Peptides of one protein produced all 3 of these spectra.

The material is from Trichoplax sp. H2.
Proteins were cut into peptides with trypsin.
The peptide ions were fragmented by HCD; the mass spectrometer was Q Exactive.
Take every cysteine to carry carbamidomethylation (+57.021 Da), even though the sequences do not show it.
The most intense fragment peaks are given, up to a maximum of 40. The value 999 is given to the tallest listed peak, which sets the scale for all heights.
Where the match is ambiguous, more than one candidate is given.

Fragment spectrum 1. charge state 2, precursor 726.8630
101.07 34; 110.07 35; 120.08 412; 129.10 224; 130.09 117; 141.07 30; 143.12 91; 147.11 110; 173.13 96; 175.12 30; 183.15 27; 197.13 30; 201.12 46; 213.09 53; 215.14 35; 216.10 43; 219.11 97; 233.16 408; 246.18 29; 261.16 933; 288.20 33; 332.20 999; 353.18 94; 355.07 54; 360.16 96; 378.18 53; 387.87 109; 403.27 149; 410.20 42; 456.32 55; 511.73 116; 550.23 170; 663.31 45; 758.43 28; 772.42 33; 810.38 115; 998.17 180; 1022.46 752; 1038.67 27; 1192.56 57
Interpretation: LFAVPDFIGDACK 99%
Peak annotations: 120.08 = immonium F; 129.10 = y(1)-H2O; 130.09 = y(1)-NH3; 147.11 = y(1); 197.13 = internal VP; 213.09 = internal PD; 219.11 = internal FA; 233.16 = a(2); 261.16 = b(2); 332.20 = b(3); 360.16 = internal PDF; 378.18 = y(3); 511.73 = y(9)++; 550.23 = y(5); 663.31 = y(6); 810.38 = y(7); 1022.46 = y(9); 1192.56 = y(11)

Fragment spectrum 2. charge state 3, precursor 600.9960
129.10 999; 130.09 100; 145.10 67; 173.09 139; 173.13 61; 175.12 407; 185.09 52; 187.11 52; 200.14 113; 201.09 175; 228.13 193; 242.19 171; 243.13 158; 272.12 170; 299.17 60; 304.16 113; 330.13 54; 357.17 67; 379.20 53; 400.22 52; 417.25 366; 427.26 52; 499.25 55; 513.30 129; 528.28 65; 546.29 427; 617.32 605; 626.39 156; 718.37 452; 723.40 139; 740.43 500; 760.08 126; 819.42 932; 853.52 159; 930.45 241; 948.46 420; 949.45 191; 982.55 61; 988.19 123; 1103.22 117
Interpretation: LKAEALNIETTAELER 99%
Peak annotations: 145.10 = internal TA-CO; 173.09 = internal TA; 175.12 = y(1); 200.14 = internal KA; 201.09 = internal AE; 228.13 = internal LN; 242.19 = b(2); 243.13 = internal IE; 272.12 = internal AEA; 299.17 = internal ALN; 304.16 = y(2); 357.17 = internal NIE; 400.22 = y(3)-NH3; 417.25 = y(3); 427.26 = b(8)++; 513.30 = b(5); 528.28 = y(4)-H2O; 546.29 = y(4); 617.32 = y(5); 626.39 = b(6); 718.37 = y(6); 723.40 = b(7)-NH3; 740.43 = b(7); 819.42 = y(7); 853.52 = b(8); 930.45 = y(8)-H2O; 948.46 = y(8); 982.55 = b(9)

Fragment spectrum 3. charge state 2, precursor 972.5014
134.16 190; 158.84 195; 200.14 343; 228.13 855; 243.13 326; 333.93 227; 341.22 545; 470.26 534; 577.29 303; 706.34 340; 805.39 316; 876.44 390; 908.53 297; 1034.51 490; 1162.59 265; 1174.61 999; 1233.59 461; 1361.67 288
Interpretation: NLLELQAQSAAVESSGQAK 99%
Peak annotations: 200.14 = a(2); 228.13 = b(2); 243.13 = internal LE; 341.22 = b(3); 470.26 = b(4); 577.29 = y(6); 706.34 = y(7); 805.39 = y(8); 876.44 = y(9); 1034.51 = y(11); 1162.59 = y(12); 1233.59 = y(13); 1361.67 = y(14)

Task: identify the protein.
Major vault protein (TRIADDRAFT_64160, B3S4E2, Trichoplax adhaerens).

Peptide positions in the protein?
LFAVPDFIGDACK (565-577), NLLELQAQSAAVESSGQAK (699-717), LKAEALNIETTAELER (740-755).

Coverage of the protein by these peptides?
The protein has 856 residues and they cover 48 of them (6%).